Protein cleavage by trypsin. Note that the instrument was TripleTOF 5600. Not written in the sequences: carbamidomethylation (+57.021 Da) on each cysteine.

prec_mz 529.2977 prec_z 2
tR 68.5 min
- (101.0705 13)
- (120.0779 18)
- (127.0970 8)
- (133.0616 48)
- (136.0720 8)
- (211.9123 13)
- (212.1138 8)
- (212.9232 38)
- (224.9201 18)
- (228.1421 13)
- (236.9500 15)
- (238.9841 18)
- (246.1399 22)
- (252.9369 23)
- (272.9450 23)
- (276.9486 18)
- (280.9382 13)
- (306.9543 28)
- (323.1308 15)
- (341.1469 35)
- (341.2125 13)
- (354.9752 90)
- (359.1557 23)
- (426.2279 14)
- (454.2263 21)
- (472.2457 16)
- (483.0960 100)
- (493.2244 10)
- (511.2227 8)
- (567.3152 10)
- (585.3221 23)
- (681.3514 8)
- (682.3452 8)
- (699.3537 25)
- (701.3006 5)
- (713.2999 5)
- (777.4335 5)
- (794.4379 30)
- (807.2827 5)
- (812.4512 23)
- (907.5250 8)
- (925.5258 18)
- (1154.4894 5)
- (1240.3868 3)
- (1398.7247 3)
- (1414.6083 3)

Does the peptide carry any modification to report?
No modification to report.

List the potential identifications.
ETQLINIIN
Certainty: high

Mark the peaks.
133.0616: y1 | 341.1469: b3-H2O | 794.4379: b7-H2O | 699.3537: b6 | 812.4512: b7 | 359.1557: b3 | 585.3221: b5 | 454.2263: b4-H2O | 925.5258: b8 | 472.2457: b4 | 101.0705: Q immonium | 567.3152: b5-H2O | 681.3514: b6-H2O | 682.3452: b6-NH3 | 907.5250: b8-H2O

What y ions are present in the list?
y1.